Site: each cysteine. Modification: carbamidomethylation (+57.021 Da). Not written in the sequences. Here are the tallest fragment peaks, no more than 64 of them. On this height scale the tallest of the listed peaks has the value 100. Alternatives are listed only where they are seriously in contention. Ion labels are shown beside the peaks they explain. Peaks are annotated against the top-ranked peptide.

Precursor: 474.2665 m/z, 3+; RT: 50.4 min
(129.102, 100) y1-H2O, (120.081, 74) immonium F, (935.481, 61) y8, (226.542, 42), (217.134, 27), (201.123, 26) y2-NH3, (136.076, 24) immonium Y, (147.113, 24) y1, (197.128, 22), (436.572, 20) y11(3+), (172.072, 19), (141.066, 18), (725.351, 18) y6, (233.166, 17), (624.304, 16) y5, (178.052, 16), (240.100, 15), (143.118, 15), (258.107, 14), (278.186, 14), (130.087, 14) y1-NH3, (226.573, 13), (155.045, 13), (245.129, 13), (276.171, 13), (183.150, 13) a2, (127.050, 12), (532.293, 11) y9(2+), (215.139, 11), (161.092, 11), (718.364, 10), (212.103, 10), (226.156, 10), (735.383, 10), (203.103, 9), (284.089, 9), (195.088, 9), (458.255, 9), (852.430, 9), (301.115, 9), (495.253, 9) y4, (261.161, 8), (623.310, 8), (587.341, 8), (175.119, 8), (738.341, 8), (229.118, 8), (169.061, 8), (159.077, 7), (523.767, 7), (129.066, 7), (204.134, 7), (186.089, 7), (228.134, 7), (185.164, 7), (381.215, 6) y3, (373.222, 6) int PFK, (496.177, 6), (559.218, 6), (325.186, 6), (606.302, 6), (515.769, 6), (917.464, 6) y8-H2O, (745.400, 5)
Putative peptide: LPFKPITENYAK
How sure: 99%
Other contenders: none
PTMs: none
Calculated mass: 1419.7762 Da
Error: +1.0 ppm
Share of listed intensity explained: 44%
Backbone bonds with an ion: 8 of 11
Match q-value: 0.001
Protein match: Diguanylate cyclase (CBS1_03215, A0ABX5QQU9)
Protein positions: 30-41
Precursor neutral mass: 1419.778 Da

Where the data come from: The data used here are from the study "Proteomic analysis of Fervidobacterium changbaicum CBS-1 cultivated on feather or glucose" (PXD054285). The sample analysed here came from Fervidobacterium changbaicum. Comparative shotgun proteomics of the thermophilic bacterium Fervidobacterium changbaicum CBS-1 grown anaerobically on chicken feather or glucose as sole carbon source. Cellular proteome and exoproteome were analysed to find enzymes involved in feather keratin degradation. Sample conditions: strain: CBS-1; genome: CP026721. Protease used: trypsin. Analysis was carried out on Orbitrap Exploris 480.